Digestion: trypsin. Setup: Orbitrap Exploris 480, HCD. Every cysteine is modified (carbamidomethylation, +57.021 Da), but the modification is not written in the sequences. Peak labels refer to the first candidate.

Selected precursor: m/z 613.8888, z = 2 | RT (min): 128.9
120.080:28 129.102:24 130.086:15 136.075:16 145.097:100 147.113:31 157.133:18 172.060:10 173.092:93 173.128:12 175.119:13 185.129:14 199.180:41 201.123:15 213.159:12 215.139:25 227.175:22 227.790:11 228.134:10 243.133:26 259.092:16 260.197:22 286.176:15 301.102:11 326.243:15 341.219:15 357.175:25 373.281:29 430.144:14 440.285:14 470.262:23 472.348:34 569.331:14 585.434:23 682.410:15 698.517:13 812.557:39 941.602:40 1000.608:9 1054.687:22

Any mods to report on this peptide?
Negative.

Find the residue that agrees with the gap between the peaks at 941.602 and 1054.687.
The difference is 113.085, which corresponds to leucine or isoleucine (L/I), residue mass 113.084.

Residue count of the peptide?
Peptide length = 11 residues.

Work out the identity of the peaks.
147.113,y1
260.197,y2
373.281,y3
472.348,y4
585.434,y5
698.517,y6
812.557,y7
941.602,y8
1054.687,y9
173.092,b2
286.176,b3
129.102,y1-H2O
130.086,y1-NH3
145.097,a2
157.133,int AL-CO
185.129,int AL
199.180,int LI-CO
213.159,int IV
215.139,int LE-CO
227.175,int LI
228.134,int NL
243.133,int LE
326.243,int LIV
341.219,int NLI
357.175,int LEN
440.285,int NLIV
470.262,int LENL

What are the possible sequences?
TALENLIVLLK
P(correct): 99%